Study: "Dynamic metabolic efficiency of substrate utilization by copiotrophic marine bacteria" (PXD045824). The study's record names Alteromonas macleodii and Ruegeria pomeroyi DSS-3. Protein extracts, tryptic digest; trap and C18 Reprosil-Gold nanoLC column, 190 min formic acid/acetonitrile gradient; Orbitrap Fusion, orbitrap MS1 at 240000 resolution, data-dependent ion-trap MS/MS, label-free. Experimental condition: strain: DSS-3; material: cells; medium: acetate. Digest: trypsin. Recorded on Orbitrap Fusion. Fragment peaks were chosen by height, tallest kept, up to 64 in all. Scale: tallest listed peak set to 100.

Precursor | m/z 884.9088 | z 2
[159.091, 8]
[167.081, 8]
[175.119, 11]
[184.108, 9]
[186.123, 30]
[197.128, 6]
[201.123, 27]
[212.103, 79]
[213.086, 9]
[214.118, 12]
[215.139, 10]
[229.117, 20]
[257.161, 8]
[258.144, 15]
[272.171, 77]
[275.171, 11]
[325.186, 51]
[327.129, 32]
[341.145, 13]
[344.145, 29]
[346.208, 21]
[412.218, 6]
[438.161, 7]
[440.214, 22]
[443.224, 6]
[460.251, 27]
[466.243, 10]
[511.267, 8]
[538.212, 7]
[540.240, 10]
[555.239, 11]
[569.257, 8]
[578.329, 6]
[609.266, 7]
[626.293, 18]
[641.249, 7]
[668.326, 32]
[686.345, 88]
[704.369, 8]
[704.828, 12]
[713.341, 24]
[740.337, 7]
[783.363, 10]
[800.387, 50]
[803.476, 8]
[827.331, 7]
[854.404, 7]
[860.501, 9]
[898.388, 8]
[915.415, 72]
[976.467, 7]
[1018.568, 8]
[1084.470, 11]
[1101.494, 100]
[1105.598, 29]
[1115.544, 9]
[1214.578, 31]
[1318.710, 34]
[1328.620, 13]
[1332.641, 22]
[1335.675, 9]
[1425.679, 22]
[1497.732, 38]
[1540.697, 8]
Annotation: 275.171 y2 +QK, 346.208 y3 +A, 460.251 y4 +N, 686.345 y6 +PE, 800.387 y7 +N, 915.415 y8 +D, 1101.494 y9 +W, 1214.578 y10 +L, 1328.620 y11 +N, 1425.679 y12 +P, 713.341 y12 2+, 1540.697 y13 +D, 229.117 b2 +VE, 344.145 b3 +D, 555.239 b5 +PN, 668.326 b6 +L, 854.404 b7 +W, 257.161 y2-H2O, 258.144 y2-NH3, 443.224 y4-NH3, 783.363 y7-NH3, 898.388 y8-NH3, 1084.470 y9-NH3, 704.828 y12-NH3 2+, 538.212 b5-NH3, 201.123 a2, 184.108 internal PN-CO, 212.103 internal PN, 213.086 internal DP, 325.186 internal PNL, 327.129 internal DPN, 341.145 internal NPE, 440.214 internal DPNL, 511.267 internal PNLW, 540.240 internal PENAQ, 626.293 internal PNLWD, 740.337 internal PNLWDN, 159.091 Imm-W
Suggested sequence: VEDPNLWDNPENAQK
P(correct): 99%
Mods: none | Molecular formula: C76H113N21O28 | Calculated mass: 1767.8064 Da | Share of listed intensity explained: 70% | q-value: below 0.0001 | Protein match: Peptide chain release factor 2 (prfB, Q5LQA8) | Location: 39-53 | Species: Ruegeria pomeroyi | Residues the ladder does not order: V1-E2, P10-E11, Q14-K15